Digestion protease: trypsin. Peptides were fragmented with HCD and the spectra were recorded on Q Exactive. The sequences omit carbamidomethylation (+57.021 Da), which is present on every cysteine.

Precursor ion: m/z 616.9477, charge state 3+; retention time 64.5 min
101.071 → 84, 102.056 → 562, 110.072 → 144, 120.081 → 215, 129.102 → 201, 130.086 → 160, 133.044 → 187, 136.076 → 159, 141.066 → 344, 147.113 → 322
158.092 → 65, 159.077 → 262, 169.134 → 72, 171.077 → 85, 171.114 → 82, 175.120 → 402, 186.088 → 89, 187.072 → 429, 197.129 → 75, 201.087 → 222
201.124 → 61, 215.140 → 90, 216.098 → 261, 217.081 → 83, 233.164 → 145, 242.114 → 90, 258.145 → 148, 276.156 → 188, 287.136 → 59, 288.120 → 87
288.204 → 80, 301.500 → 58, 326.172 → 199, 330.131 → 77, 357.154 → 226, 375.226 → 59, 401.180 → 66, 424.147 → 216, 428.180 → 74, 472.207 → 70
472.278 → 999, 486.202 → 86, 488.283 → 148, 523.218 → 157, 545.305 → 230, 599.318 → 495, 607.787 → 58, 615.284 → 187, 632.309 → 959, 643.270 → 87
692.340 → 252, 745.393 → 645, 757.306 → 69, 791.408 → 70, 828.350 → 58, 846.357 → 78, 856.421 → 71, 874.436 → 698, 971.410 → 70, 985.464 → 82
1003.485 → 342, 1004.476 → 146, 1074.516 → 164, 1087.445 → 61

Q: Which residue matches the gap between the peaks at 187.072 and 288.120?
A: The two peaks differ by 101.048; this matches threonine (T), residue mass 101.048.

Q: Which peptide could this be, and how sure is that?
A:
1. ADTSANTNAEEICPVEK, very strong

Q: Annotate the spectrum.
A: 472.278 [y4], 632.309 [y5], 874.436 [y7], 745.393 [y6], 102.056 [imm. E], 187.072 [b2], 1003.485 [y8], 147.113 [y1], 159.077 [a2], 216.098 [int(NT)], 201.087 [int(AE)], 129.102 [y1-H2O], 326.172 [int(PVE)], 276.156 [y2], 615.284 [y5-NH3], 133.044 [imm. C(cam)], 1074.516 [y9], 130.086 [y1-NH3], 258.145 [y2-H2O], 186.088 [int(AN)], 643.270 [b7-H2O], 288.120 [b3], 486.202 [int(CPVE)], 217.081 [int(DT)], 985.464 [y8-H2O], 846.357 [b9], 330.131 [int(AEE)], 197.129 [int(PV)], 428.180 [b5-H2O], 169.134 [int(PV-CO)], 856.421 [y7-H2O], 757.306 [b8-H2O], 401.180 [int(ANTN)], 158.092 [int(AN-CO)], 375.226 [y3], 287.136 [int(ANT)], 828.350 [b9-H2O]